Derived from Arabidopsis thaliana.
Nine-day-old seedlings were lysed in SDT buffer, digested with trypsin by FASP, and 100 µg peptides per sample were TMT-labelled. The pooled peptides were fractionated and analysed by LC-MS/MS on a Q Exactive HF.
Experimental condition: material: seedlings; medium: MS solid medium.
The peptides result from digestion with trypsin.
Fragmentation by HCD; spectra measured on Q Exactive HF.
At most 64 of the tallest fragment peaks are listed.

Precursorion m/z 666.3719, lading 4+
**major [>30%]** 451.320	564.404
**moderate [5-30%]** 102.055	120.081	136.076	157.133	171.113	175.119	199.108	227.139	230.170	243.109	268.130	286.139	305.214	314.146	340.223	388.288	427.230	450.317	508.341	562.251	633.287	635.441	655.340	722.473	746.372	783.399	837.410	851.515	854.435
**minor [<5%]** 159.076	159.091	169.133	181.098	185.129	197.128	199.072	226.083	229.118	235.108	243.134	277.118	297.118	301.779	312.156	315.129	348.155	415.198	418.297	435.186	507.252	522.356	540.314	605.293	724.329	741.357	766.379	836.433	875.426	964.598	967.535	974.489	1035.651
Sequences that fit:
1. NQALIDAGAIVPTSFEALESAIK[TMTpro], probability 0.99
PTMs: a TMTpro tag on K23 | Precursor mass error: +1.3 ppm | Bond coverage: 13 of 22 | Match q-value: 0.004
Marked peaks: immonium E at 102.055, immonium F at 120.081, internal-AL-CO at 157.133, internal-SA at 159.076, internal-VP-CO at 169.133, internal-PT-CO at 171.113, internal-PT-H2O at 181.098, internal-AL at 185.129, internal-VP at 197.128, internal-PT at 199.108, b2-NH3+ at 226.083, internal-ID at 229.118, internal-SF at 235.108, b2+ at 243.109, internal-LE at 243.134, internal-PTS-H2O at 268.130, internal-FE at 277.118, internal-PTS at 286.139, b3-NH3+ at 297.118, intact tag at 305.214, b3+ at 314.146, internal-DAGA at 315.129, internal-FEA at 348.155, b4+ at 427.230, internal-SFEA at 435.186, y1+ at 451.320, b5+ at 540.314, internal-PTSFE at 562.251, y2+ at 564.404, internal-PTSFEA at 633.287, y3+ at 635.441, b6+ at 655.340, y4+ at 722.473, b8-NH3+ at 766.379, b8+ at 783.399, b9-H2O+ at 836.433, b9-NH3+ at 837.410, y5+ at 851.515, b9+ at 854.435, y6+ at 964.598